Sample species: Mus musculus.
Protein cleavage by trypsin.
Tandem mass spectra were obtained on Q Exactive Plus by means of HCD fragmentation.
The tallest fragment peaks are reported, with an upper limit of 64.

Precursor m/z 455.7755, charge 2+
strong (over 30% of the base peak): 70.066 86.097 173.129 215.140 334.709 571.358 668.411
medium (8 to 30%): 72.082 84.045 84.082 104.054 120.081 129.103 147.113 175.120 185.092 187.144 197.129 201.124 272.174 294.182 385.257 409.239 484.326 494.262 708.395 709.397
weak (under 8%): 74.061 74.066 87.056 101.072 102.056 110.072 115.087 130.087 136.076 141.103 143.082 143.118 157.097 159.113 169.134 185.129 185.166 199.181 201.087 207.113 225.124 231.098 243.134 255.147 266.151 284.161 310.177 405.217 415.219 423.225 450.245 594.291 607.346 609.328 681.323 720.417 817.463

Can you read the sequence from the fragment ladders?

Neutral precursor mass: 909.536 Da, from m/z 455.7755 at charge 2+.

y series (read from the C-terminus; start 19.018, water plus a proton):
y1 175.120: +156.102 = R
y2 272.174: +97.054 = P
y3 385.257: +113.083 = L/I
y4 484.326: +99.069 = V
y5 571.358: +87.032 = S
y6 668.411: +97.053 = P
Whole peptide (MH+) minus the last y ion: 242.13 = possibly E + L/I, or K + N

Partial sequence: {242.13}PSVLPR. L stands for leucine or isoleucine, which have the same mass.

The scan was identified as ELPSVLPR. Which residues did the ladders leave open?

Gap 242.13 -> EL (242.127)
The peptide's calculated mass is 909.528 Da.

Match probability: 99%
Annotation: 70.066 P immonium, 72.082 V immonium, 84.045 E-H2O immonium, 86.097 L/I immonium, 102.056 a1, 157.097 internal PS-CO, 175.120 y1, 185.092 internal PS, 215.140 a2, 225.124 b2-H2O, 243.134 b2, 255.147 y2-NH3, 266.151 internal PSV-H2O, 272.174 y2, 284.161 internal PSV, 334.709 y6(2+), 385.257 y3, 484.326 y4, 571.358 y5, 668.411 y6
Probably co-isolated: SLTIAEFK [z=2] - 147.113 y1, 201.124 b2, 294.182 y2, 423.225 y3, 494.262 y4, 607.346 y5, 708.395 y6